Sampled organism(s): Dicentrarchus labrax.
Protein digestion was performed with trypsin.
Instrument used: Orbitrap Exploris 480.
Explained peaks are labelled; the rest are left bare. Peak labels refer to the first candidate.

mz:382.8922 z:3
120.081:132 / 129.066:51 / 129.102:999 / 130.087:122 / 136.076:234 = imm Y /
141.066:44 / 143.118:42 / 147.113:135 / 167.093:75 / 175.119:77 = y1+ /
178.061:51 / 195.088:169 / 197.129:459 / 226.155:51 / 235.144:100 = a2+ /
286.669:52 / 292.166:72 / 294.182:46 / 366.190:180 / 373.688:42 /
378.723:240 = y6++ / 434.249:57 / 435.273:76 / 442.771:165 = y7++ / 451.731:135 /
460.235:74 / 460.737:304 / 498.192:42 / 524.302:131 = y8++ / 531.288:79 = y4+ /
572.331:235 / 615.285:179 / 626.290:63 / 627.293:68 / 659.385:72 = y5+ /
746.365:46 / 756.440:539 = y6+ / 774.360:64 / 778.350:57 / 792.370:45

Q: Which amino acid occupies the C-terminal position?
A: Residue: arginine (R).

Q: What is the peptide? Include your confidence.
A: {"VYKPKENLR": "secure, 99%"}